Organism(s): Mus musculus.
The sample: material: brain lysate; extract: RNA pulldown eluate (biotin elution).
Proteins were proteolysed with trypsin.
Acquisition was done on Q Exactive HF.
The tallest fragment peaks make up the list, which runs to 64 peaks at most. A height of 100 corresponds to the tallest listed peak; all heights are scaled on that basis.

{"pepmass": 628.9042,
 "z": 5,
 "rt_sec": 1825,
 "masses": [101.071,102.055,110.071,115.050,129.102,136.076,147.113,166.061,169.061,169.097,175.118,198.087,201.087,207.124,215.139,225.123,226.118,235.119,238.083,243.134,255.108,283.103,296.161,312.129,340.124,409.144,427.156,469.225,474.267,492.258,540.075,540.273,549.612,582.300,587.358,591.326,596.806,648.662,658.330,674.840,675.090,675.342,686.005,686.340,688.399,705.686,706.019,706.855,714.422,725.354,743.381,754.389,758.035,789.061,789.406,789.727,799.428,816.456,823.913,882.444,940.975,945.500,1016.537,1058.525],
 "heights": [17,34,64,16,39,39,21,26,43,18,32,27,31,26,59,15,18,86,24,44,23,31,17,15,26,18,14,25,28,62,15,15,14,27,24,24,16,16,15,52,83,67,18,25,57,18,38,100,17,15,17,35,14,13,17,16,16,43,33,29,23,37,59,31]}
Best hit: EGGGGSPAYHLPHPHPHPPQHAQYVGPYR
P(correct): 90%
Not ruled out: nothing close
Elemental formula: C143H198N44O38; Error: -2.1 ppm; Intensity explained: 39%; Cleavages seen: 12 of 28; Measured neutral mass: 3139.485 Da
Fragment assignments: y1 (175.12); y4 (492.26); y5 (591.33); y5^2+ (296.16); y6 (754.39); y7 (882.44); y11^2+ (658.33); y12^2+ (706.86); y14^2+ (823.91); y14^3+ (549.61); y16^2+ (940.98); y18^3+ (705.69); y19^3+ (743.38); y20^3+ (789.06); b2-H2O (169.06); b4-H2O (283.10); b5-H2O (340.12); b6-H2O (427.16); a1 (102.06); int(PAYHL) (582.30); Imm-Q (101.07); Imm-H (110.07); Imm-Y (136.08); y18^3+ M+1 (706.02)
Looks chimeric with: ELAEQTLNNVK, 2+, precursor 629.84. Ions: y1 (147.11); b2 (243.13); y4 (474.27); y6 (688.40); y7 (816.46); y8 (945.50); y9 (1016.54)